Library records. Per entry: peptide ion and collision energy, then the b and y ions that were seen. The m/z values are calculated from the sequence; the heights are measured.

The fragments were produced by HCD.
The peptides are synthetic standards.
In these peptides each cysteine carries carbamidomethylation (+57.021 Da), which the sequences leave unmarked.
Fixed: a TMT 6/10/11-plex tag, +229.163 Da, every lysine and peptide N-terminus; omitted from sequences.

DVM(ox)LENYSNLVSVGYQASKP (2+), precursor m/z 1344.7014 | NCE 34
```text
345.197 ... 46 [b1]
444.266 ... 46 [b2]
473.328 ... 41 [y2]
560.361 ... 54 [y3]
591.301 ... 33 [b3]
631.398 ... 33 [y4]
704.385 ... 19 [b4]
759.456 ... 28 [y5]
833.428 ... 30 [b5]
922.520 ... 21 [y6]
947.471 ... 28 [b6]
979.541 ... 100 [y7]
1078.609 ... 19 [y8]
1110.534 ... 21 [b7]
1165.641 ... 81 [y9]
1264.710 ... 34 [y10]
1287.170 ... 39 [b19^2]
1311.609 ... 14 [b9]
1424.693 ... 23 [b10]
1491.837 ... 12 [y12]
1523.761 ... 17 [b11]
1578.869 ... 14 [y13]
```

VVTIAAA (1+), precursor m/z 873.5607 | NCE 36
```text
232.129 ... 1 [y3]
329.239 ... 66 [b1]
428.307 ... 64 [b2]
529.355 ... 100 [b3]
642.439 ... 78 [b4]
713.476 ... 94 [b5]
784.513 ... 40 [b6]
```

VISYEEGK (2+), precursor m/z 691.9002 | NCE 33
```text
329.239 ... 100 [b1]
376.276 ... 11 [y1]
433.297 ... 42 [y2]
442.323 ... 49 [b2]
529.355 ... 22 [b3]
562.340 ... 23 [y3]
821.461 ... 14 [b5]
854.446 ... 14 [y5]
941.478 ... 34 [y6]
950.503 ... 12 [b6]
1007.525 ... 3 [b7]
1054.562 ... 36 [y7]
```

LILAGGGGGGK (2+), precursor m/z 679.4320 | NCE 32
```text
343.254 ... 98 [b1]
376.276 ... 12 [y1]
395.224 ... 1 [y8^2]
433.297 ... 11 [y2]
451.766 ... 1 [y9^2]
456.338 ... 100 [b2]
490.319 ... 9 [y3]
508.309 ... 3 [y10^2]
547.340 ... 12 [y4]
569.422 ... 77 [b3]
604.362 ... 17 [y5]
640.460 ... 58 [b4]
661.383 ... 28 [y6]
697.481 ... 17 [b5]
718.405 ... 99 [y7]
754.502 ... 10 [b6]
789.442 ... 91 [y8]
811.524 ... 6 [b7]
868.545 ... 5 [b8]
902.526 ... 87 [y9]
925.567 ... 6 [b9]
982.588 ... 4 [b10]
1015.610 ... 60 [y10]
```

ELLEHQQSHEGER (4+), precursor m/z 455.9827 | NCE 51
```text
175.119 ... 32 [y1]
304.162 ... 2 [y2]
314.146 ... 3 [y5^2]
359.213 ... 100 [b1]
361.183 ... 21 [y3]
426.245 ... 3 [b5^2]
472.297 ... 53 [b2]
490.226 ... 14 [y4]
585.381 ... 21 [b3]
627.284 ... 4 [y5]
714.317 ... 3 [y6]
714.424 ... 19 [b4]
842.375 ... 1 [y7]
851.482 ... 1 [b5]
970.434 ... 1 [y8]
```

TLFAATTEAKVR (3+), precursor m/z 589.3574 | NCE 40
```text
175.119 ... 100 [y1]
274.187 ... 8 [y2]
316.226 ... 3 [y3^2]
331.218 ... 47 [b1]
351.745 ... 35 [y4^2]
444.302 ... 57 [b2]
466.790 ... 6 [y6^2]
517.314 ... 5 [y7^2]
552.832 ... 9 [y8^2]
588.351 ... 15 [y9^2]
591.370 ... 60 [b3]
631.445 ... 3 [y3]
661.885 ... 20 [y10^2]
662.407 ... 80 [b4]
702.482 ... 17 [y4]
718.427 ... 20 [y11^2]
733.445 ... 33 [b5]
746.942 ... 16 [b10^2]
796.477 ... 18 [b11^2]
831.525 ... 12 [y5]
834.492 ... 8 [b6]
932.573 ... 13 [y6]
1033.620 ... 16 [y7]
1064.583 ... 5 [b8]
1104.657 ... 16 [y8]
1135.620 ... 4 [b9]
1175.695 ... 16 [y9]
1322.763 ... 9 [y10]
```

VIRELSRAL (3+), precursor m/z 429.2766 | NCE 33
```text
132.102 ... 46 [y1]
203.139 ... 16 [y2]
280.182 ... 3 [y5^2]
299.716 ... 50 [b3^2]
329.239 ... 65 [b1]
359.240 ... 10 [y3]
364.237 ... 28 [b4^2]
420.779 ... 22 [b5^2]
442.323 ... 47 [b2]
446.272 ... 100 [y4]
464.295 ... 26 [b6^2]
479.296 ... 24 [y8^2]
542.345 ... 3 [b7^2]
559.356 ... 60 [y5]
577.864 ... 13 [b8^2]
688.399 ... 51 [y6]
```

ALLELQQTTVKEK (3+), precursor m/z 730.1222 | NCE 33
```text
301.207 ... 60 [b1]
376.276 ... 49 [y1]
414.291 ... 62 [b2]
431.792 ... 21 [y3^2]
481.326 ... 21 [y4^2]
505.318 ... 37 [y2]
527.375 ... 43 [b3]
531.850 ... 27 [y5^2]
582.374 ... 38 [y6^2]
646.403 ... 35 [y7^2]
656.418 ... 100 [b4]
710.432 ... 44 [y8^2]
766.974 ... 53 [y9^2]
769.502 ... 50 [b5]
831.496 ... 44 [y10^2]
842.524 ... 29 [b11^2]
862.576 ... 29 [y3]
888.038 ... 43 [y11^2]
897.561 ... 30 [b6]
907.045 ... 30 [b12^2]
944.580 ... 34 [y12^2]
961.645 ... 16 [y4]
1025.619 ... 13 [b7]
1062.692 ... 14 [y5]
1126.667 ... 5 [b8]
1163.740 ... 10 [y6]
1291.799 ... 5 [y7]
```

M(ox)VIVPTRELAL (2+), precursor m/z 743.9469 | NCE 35
```text
132.102 ... 10 [y1]
203.139 ... 24 [y2]
316.223 ... 3 [y3]
377.206 ... 69 [b1]
476.274 ... 34 [b2]
521.818 ... 8 [b7^2]
586.339 ... 10 [b8^2]
589.358 ... 40 [b3]
601.367 ... 13 [y5]
642.881 ... 11 [b9^2]
678.400 ... 12 [b10^2]
688.427 ... 100 [b4]
702.414 ... 5 [y6]
799.467 ... 96 [y7]
886.527 ... 3 [b6]
898.536 ... 52 [y8]
1011.620 ... 53 [y9]
1110.688 ... 54 [y10]
```

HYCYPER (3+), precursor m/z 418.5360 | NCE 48
```text
175.119 ... 71 [y1]
184.118 ... 12 [b1^2]
304.162 ... 11 [y2]
367.229 ... 100 [b1]
401.214 ... 29 [y3]
530.292 ... 10 [b2]
564.278 ... 6 [y4]
724.308 ... 3 [y5]
```

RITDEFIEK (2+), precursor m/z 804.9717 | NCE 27
```text
376.276 ... 33 [y1]
386.271 ... 13 [b1]
499.355 ... 4 [b2]
505.318 ... 7 [y2]
600.403 ... 7 [b3]
618.402 ... 6 [y3]
715.430 ... 100 [b4]
765.471 ... 14 [y4]
844.473 ... 8 [b5]
894.513 ... 78 [y5]
991.541 ... 3 [b6]
1009.540 ... 3 [y6]
1104.625 ... 4 [b7]
1110.588 ... 4 [y7]
1223.672 ... 10 [y8]
```

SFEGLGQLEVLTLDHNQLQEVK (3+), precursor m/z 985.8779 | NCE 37
```text
317.202 ... 17 [b1]
376.276 ... 100 [y1]
464.271 ... 13 [b2]
475.344 ... 44 [y2]
593.313 ... 33 [b3]
604.387 ... 35 [y3]
612.849 ... 23 [y8^2]
650.335 ... 40 [b4]
670.362 ... 6 [y9^2]
726.904 ... 6 [y10^2]
732.445 ... 60 [y4]
763.419 ... 60 [b5]
777.428 ... 6 [y11^2]
820.440 ... 29 [b6]
833.970 ... 6 [y12^2]
845.529 ... 48 [y5]
883.504 ... 4 [y13^2]
935.001 ... 8 [b15^2]
948.499 ... 88 [b7]
973.588 ... 27 [y6]
992.023 ... 12 [b16^2]
1004.567 ... 4 [y15^2]
1056.052 ... 13 [b17^2]
1061.583 ... 29 [b8]
1087.631 ... 40 [y7]
1112.594 ... 8 [b18^2]
1190.625 ... 60 [b9]
1224.690 ... 23 [y8]
1289.694 ... 42 [b10]
1290.679 ... 19 [b21^2]
1339.717 ... 17 [y9]
1402.778 ... 17 [b11]
1452.801 ... 8 [y10]
1503.826 ... 8 [b12]
1553.849 ... 12 [y11]
1616.910 ... 6 [b13]
1666.932 ... 6 [y12]
1731.937 ... 13 [b14]
```

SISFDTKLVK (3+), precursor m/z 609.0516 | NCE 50
```text
317.202 ... 100 [b1]
376.276 ... 61 [y1]
430.286 ... 35 [b2]
475.344 ... 30 [y2]
517.318 ... 36 [b3]
523.871 ... 5 [y5^2]
588.428 ... 22 [y3]
619.363 ... 6 [b7^2]
664.387 ... 10 [b4]
675.905 ... 1 [b8^2]
698.434 ... 1 [y8^2]
779.414 ... 60 [b5]
880.461 ... 10 [b6]
```

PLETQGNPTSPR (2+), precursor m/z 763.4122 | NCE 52
```text
175.119 ... 78 [y1]
272.172 ... 70 [y2]
327.223 ... 13 [b1]
359.204 ... 24 [y3]
440.307 ... 81 [b2]
460.251 ... 6 [y4]
557.304 ... 28 [y5]
569.350 ... 100 [b3]
670.397 ... 30 [b4]
728.369 ... 6 [y7]
798.456 ... 17 [b5]
855.477 ... 22 [b6]
957.475 ... 6 [y9]
969.520 ... 9 [b7]
```